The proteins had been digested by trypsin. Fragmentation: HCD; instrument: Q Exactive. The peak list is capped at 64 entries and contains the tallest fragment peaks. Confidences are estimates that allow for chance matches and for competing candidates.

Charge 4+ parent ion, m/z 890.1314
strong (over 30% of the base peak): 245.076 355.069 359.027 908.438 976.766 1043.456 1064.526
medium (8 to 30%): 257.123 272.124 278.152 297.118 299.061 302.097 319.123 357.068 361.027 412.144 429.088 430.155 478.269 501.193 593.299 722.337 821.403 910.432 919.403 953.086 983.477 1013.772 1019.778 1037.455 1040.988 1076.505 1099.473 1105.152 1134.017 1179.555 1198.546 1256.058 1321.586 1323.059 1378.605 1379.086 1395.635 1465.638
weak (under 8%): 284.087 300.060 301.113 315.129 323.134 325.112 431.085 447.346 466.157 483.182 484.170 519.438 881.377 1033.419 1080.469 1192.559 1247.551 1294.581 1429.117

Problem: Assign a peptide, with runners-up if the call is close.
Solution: DEGQAEATNMDEDADGKKEQTDDGVSVEDTVMK (prob. 0.99)

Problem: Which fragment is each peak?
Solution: 245.08 b2, 257.12 int. GQA, 272.12 int. AEA, 278.15 y2, 284.09 b3-H2O, 297.12 int. EGQ-H2O, 302.10 b3, 315.13 int. EGQ, 412.14 b4-H2O, 430.16 b4, 478.27 y4, 483.18 b5-H2O, 484.17 b5-NH3, 501.19 b5, 593.30 y5, 722.34 y6, 821.40 y7, 881.38 y24+++, 908.44 y8, 919.40 y25+++, 953.09 y26+++, 976.77 y27+++, 983.48 y18++, 1019.78 y28+++, 1040.99 y19++, 1043.46 y29+++, 1064.53 y10, 1076.51 y20++, 1105.15 y31+++, 1134.02 y21++, 1179.56 y11, 1198.55 y22++, 1247.55 y23-NH3++, 1256.06 y23++, 1294.58 y12, 1321.59 y24++, 1378.61 y25++, 1395.64 y13, 1429.12 y26++

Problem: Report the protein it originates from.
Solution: DEK domain-containing chromatin-associated protein 3 (DEK3, Q9SUA1), residues 95 to 127 (not unique: other genes encoding it, 4).